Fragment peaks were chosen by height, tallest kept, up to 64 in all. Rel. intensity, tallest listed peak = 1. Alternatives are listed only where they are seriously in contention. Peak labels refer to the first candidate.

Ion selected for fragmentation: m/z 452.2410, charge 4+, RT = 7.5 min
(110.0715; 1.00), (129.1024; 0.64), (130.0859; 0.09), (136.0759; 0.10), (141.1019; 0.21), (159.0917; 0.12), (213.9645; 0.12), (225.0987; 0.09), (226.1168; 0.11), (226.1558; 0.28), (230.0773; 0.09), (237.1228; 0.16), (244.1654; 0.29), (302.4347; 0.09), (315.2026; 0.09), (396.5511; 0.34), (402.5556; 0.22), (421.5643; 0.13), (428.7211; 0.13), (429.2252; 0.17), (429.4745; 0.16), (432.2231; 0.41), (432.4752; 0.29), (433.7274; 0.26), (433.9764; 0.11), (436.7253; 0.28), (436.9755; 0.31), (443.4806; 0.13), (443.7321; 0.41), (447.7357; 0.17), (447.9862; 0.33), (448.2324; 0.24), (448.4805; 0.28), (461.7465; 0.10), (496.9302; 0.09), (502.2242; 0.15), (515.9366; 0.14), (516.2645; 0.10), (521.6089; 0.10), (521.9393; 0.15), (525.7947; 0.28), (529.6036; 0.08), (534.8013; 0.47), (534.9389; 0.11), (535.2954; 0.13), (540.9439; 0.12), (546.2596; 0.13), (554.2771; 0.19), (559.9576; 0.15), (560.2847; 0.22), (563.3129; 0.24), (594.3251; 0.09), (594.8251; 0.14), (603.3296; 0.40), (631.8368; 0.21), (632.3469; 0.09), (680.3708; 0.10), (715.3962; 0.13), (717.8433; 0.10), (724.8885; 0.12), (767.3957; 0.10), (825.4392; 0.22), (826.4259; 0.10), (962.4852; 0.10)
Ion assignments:
mz,ion
110.0715,immonium H
129.1024,y1-H2O
130.0859,y1-NH3
159.0917,immonium W
226.1558,y2-H2O
244.1654,y2
402.5556,y9 3+
447.7357,prec-H2O 4+
447.9862,prec-NH3 4+
502.2242,b4
525.7947,y8-H2O 2+
534.8013,y8 2+
540.9439,y13 3+
594.3251,y9-H2O 2+
603.3296,y9 2+
717.8433,b11 2+
Ranking:
1. K[Carbamidomethyl]DNSVHWERPQKPK (very low)
2. KDNSVH[Carbamidomethyl]WERPQKPK (very low)
Too few site-determining ions to place the modification firmly.

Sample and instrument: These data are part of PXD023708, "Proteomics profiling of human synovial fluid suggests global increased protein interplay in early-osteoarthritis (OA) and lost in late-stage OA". Biological source: Homo sapiens. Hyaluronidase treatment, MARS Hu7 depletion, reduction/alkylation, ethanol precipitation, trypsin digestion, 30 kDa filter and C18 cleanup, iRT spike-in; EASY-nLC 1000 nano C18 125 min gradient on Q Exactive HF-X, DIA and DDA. Peptides were generated by digestion with trypsin. Note that the data were acquired on Q Exactive HF-X with HCD fragmentation.